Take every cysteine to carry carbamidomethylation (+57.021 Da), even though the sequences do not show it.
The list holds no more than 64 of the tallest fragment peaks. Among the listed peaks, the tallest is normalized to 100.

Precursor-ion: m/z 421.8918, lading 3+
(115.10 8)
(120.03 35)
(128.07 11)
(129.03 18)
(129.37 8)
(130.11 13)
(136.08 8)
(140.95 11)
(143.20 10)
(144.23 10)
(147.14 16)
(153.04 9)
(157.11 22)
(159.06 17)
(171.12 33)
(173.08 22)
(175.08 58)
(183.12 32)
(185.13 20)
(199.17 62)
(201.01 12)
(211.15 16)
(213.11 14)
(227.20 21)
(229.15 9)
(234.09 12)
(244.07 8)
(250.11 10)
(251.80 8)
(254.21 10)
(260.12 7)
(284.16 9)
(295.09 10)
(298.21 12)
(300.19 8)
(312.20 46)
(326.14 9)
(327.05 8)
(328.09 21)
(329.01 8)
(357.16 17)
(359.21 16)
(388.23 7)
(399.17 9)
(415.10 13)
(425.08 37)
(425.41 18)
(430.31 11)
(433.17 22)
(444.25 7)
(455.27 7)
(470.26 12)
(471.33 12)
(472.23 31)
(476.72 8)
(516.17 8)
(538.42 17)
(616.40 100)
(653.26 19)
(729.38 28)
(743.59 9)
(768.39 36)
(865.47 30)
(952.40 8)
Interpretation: TPISPDDLLHR
Conf.: confident
Formula: C55H90N16O18; Calculated monoisotopic mass: 1262.6619 Da; Explained intensity: 34%; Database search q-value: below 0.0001; From protein: AMP-dependent synthetase/ligase domain-containing protein (AB1Y20_014023, A0AB34IH04); Residues: 807-817; Species: Prymnesium parvum; Measured neutral mass: 1262.654 Da
Fragment matches:
  175.08 y1
  425.08 y3
  538.42 y4
  653.26 y5
  768.39 y6
  865.47 y7
  433.17 y7²⁺
  388.23 y10³⁺
  199.17 b2
  399.17 b4
  171.12 a2
  284.16 a3
  312.20 y2 or b3
  476.72 y8²⁺ or b9²⁺

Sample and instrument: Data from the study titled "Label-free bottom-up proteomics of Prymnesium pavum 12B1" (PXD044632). Sample from Prymnesium parvum. Sample details: strain: 12B1; material: lyophilized cell pellet; extract: tryptic peptides (urea/SDS lysate). The protein sample was treated with trypsin for digestion. Instrument: Orbitrap Fusion (fragmentation by HCD). The fragment scans are low resolution (about ±0.5 m/z).